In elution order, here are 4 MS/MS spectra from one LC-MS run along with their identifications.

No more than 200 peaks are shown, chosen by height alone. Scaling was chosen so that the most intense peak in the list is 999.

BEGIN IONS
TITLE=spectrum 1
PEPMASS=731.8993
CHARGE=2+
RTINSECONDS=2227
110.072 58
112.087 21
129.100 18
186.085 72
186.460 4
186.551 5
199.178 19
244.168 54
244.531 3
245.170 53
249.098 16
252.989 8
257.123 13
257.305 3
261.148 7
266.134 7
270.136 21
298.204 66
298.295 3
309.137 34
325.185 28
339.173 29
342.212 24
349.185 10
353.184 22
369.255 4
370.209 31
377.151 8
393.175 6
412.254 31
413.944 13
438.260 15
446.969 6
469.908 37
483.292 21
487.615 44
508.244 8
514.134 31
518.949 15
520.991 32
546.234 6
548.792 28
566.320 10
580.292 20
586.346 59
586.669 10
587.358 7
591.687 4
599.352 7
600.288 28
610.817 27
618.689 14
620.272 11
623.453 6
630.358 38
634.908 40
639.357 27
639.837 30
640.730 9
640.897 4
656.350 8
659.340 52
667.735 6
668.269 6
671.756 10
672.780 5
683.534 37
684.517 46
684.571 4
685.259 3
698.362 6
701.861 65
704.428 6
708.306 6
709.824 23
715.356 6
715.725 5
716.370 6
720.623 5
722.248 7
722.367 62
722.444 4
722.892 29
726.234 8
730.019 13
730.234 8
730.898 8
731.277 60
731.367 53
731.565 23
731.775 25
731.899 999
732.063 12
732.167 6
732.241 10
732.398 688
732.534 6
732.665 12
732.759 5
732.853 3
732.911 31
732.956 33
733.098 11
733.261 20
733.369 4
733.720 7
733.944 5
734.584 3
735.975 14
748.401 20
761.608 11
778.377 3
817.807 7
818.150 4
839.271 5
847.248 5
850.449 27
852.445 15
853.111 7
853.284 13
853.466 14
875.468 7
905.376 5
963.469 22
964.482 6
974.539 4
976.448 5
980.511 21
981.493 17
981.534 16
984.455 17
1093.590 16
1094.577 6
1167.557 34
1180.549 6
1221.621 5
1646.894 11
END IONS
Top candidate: ANALIQHEWRPK (firm, 99%)
PTMs: none
Error: -0.0 ppm
Source protein: Mitochondrial outer membrane protein porin of 34 kDa (L484_001516, W9QZM5)
Order taken from the database: A1-N2, W9-R10, P11-K12
Assigned peaks:
ion	m/z
y2	244.168
y4	586.346
y6	852.445
y7	980.511
y8	1093.590
y10 2+	639.357
b2	186.085
b3	257.123
b4	370.209
b5	483.292
b7	748.401
y5-NH3	698.362
y7-NH3	963.469
y10-H2O 2+	630.358
b4-NH3	353.184
a4	342.212
parent-H2O 2+	722.892
parent 2+	731.899
internal-NALI	412.254
H immonium	110.072
R-NH3 immonium	112.087

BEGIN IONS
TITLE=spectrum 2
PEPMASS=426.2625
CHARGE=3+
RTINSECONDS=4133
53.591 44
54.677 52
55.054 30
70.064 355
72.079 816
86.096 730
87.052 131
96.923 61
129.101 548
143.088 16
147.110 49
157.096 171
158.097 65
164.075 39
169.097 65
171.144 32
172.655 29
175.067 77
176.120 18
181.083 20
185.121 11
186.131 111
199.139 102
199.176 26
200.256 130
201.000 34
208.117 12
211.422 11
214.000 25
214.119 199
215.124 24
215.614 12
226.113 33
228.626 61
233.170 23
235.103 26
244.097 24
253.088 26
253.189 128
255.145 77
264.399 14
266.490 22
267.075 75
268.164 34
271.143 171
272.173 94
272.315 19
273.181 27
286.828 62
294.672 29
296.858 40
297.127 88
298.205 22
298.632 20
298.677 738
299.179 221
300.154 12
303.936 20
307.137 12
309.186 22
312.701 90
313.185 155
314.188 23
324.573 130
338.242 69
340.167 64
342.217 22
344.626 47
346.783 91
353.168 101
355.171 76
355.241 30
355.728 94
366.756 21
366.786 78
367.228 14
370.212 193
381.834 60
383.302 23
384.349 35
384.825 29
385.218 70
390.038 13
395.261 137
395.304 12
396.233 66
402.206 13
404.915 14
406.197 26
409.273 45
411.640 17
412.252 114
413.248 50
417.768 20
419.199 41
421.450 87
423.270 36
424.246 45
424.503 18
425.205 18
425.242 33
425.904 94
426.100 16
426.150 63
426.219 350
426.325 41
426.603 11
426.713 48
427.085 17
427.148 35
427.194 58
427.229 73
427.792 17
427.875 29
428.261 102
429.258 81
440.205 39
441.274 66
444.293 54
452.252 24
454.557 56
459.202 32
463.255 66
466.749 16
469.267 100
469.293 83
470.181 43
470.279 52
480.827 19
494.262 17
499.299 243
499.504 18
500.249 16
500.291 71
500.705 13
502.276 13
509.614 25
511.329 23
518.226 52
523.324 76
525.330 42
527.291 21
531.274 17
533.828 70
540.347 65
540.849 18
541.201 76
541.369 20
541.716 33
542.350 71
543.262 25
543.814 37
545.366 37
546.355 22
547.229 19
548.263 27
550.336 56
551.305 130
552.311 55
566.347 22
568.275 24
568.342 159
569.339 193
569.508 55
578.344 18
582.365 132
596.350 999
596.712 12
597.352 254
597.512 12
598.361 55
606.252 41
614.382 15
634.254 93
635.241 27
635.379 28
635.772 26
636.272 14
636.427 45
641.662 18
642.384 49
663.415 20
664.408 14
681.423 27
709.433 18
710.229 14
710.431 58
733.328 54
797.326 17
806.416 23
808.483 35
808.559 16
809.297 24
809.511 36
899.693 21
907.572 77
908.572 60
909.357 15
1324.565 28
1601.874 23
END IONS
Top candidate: GVNVVVIPAGVPR (firm, 99%)
PTMs: none
Error: -0.5 ppm
Source protein: Malate dehydrogenase (L484_015952, W9QNR6)
Order taken from the database: G1-V2, G10-V11, P12-R13
Assigned peaks:
ion	m/z
y2	272.173
y4	428.261
y5	499.299
y6	596.350
y6 2+	298.677
y7	709.433
y9	907.572
b2	157.096
b3	271.143
b4	370.212
b6	568.342
b7	681.423
y2-NH3	255.145
b5-NH3	452.252
b6-H2O	550.336
b7-H2O	663.415
b7-NH3	664.408
a2	129.101
a6	540.347
internal-PA	169.097
internal-VN	214.119
internal-VNV	313.185
internal-VNVV	412.252
P immonium	70.064
V immonium	72.079
L/I immonium	86.096
internal-VN iso1	215.124
y6 2+ iso1	299.179
internal-VNV iso1	314.188
y6 iso1	597.352
y6 iso2	598.361
y9 iso1	908.572

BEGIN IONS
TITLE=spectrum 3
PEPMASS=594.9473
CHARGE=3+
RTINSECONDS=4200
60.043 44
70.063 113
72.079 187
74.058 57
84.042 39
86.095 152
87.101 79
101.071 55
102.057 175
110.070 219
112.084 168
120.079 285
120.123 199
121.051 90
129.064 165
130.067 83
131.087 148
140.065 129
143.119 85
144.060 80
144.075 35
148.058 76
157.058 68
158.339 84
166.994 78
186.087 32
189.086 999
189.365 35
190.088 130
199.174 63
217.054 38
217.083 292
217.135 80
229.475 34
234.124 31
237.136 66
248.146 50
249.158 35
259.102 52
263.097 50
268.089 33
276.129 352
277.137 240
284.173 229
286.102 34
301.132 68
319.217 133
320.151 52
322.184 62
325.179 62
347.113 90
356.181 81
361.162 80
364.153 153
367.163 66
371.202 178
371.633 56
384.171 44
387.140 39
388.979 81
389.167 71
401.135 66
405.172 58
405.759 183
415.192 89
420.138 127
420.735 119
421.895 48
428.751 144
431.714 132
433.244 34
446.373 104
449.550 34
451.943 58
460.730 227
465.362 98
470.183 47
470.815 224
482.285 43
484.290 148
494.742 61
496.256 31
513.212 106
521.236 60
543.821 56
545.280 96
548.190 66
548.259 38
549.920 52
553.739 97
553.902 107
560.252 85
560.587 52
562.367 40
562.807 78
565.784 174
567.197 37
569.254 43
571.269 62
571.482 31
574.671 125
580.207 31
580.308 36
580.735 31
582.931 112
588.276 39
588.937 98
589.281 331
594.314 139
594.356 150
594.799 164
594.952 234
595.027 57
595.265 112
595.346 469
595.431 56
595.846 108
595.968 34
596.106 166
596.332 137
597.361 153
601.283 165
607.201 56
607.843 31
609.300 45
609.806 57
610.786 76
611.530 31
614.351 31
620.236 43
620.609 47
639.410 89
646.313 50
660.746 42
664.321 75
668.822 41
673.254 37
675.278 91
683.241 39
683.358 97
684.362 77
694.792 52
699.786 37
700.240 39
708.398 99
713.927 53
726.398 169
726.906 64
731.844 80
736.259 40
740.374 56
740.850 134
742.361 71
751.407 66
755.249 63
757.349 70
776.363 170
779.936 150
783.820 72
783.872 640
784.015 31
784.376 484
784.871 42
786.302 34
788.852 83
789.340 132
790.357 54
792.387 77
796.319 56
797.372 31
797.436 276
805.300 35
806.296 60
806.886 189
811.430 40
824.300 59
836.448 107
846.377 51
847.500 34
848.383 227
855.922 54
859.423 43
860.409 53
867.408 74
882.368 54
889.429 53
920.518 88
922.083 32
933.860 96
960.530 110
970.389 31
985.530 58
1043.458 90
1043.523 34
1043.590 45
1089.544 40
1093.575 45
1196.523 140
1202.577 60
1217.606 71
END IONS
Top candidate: SESDFQEYAELISHK (firm, 99%)
PTMs: none
Error: +5.2 ppm
Source protein: Eukaryotic translation initiation factor 3 subunit J (L484_007913, W9R339)
Order taken from the database: S3-F5
Assigned peaks:
ion	m/z
y1 2+	74.058
y2	284.173
y3	371.202
y4	484.290
y5	597.361
y6	726.398
y7	797.436
y8	960.530
y9	1089.544
y9 2+	545.280
y10	1217.606
y10 2+	609.300
y13 2+	783.872
y14 2+	848.383
b2	217.083
y6-H2O	708.398
y12-NH3 2+	731.844
b3-H2O	286.102
b4-H2O	401.135
b5-H2O	548.190
b7-H2O	805.300
b7-NH3	806.296
a2	189.086
parent-H2O 3+	588.937
internal-FQE	405.172
S immonium	60.043
L/I immonium	86.095
Q immonium	101.071
H immonium	110.070
F immonium	120.079
a2 iso1	190.088
y10 2+ iso1	609.806
y13 2+ iso1	784.376
y13 2+ iso2	784.871

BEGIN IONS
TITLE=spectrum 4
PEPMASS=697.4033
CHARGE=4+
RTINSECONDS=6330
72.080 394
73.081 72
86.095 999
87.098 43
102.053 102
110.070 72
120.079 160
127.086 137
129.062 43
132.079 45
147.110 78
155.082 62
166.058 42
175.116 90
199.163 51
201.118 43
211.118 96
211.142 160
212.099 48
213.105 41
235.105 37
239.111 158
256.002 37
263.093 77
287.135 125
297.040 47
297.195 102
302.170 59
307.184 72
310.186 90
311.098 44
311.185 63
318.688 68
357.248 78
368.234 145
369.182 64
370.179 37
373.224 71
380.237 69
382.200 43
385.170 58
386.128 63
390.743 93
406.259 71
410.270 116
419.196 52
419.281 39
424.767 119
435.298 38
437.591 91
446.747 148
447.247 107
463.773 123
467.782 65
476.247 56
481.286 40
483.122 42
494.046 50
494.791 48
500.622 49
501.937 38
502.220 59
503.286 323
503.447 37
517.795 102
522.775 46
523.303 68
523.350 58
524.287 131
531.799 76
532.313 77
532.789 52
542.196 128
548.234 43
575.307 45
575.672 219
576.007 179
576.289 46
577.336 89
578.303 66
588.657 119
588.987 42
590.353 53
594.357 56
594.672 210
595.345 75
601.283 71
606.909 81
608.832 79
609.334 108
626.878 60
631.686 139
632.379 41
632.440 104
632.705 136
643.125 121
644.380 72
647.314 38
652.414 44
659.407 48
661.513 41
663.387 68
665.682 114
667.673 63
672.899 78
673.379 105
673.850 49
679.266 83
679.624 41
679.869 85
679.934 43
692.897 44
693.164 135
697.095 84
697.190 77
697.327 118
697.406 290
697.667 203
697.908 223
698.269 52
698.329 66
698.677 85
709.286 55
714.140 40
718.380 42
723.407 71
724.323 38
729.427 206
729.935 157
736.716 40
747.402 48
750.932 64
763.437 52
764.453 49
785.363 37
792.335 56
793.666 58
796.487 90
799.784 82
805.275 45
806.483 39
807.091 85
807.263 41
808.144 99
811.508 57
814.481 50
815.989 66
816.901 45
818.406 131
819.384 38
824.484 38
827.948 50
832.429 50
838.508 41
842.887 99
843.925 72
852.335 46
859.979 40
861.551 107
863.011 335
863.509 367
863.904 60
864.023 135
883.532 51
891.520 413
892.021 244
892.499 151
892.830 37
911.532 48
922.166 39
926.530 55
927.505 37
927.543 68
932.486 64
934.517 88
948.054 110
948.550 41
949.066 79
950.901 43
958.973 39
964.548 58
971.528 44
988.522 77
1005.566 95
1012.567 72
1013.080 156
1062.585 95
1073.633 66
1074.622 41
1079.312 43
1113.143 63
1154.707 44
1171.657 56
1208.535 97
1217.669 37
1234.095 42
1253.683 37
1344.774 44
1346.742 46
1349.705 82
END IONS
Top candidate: THKPLSVELGPGILGTIFDGIQRPLK (firm, 99%)
PTMs: none
Error: -0.5 ppm
Source protein: V-type proton ATPase catalytic subunit A (L484_003800, W9S238)
Order taken from the database: T1-H2, K3-L5, S6-V7, T16-F18, G20-R23, P24-L25
Assigned peaks:
ion	m/z
y1	147.110
y3	357.248
y7	811.508
y7 2+	406.259
y8	926.530
y8 2+	463.773
y11 2+	644.380
y12	1344.774
y12 2+	672.899
y13 2+	729.427
y15 2+	814.481
y16 2+	863.011
y16 3+	575.672
y17 2+	891.520
y17 3+	594.672
y18 2+	948.054
y18 3+	632.379
y19 2+	1012.567
b2	239.111
b5	577.336
b7	763.437
b8	892.499
b8 2+	446.747
b9	1005.566
b9 2+	503.286
b10	1062.585
b10 2+	531.799
b12 2+	608.832
b15 3+	500.622
b19 2+	988.522
b7-H2O 2+	373.224
a2	211.118
parent-H2O 4+	692.897
internal-GP-CO	127.086
internal-GP	155.082
internal-PL	211.142
V immonium	72.080
L/I immonium	86.095
H immonium	110.070
F immonium	120.079
V immonium iso1	73.081
L/I immonium iso1	87.098
b8 2+ iso1	447.247
y16 3+ iso1	576.007
b12 2+ iso1	609.334
y13 2+ iso1	729.935
y16 2+ iso1	863.509
y17 2+ iso1	892.021
y18 2+ iso1	948.550

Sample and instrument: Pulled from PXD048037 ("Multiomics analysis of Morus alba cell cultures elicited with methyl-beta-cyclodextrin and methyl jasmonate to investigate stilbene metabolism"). Organism(s): Morus alba. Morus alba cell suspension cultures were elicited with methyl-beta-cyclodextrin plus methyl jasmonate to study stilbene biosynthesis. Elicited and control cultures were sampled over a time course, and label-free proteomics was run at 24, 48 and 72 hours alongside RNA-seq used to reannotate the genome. Conditions of this sample: material: suspension culture cells; extract: total protein, phenol extraction, tryptic digest. Protease: trypsin. Instrument: 6550 iFunnel Q-TOF LC/MS, CID.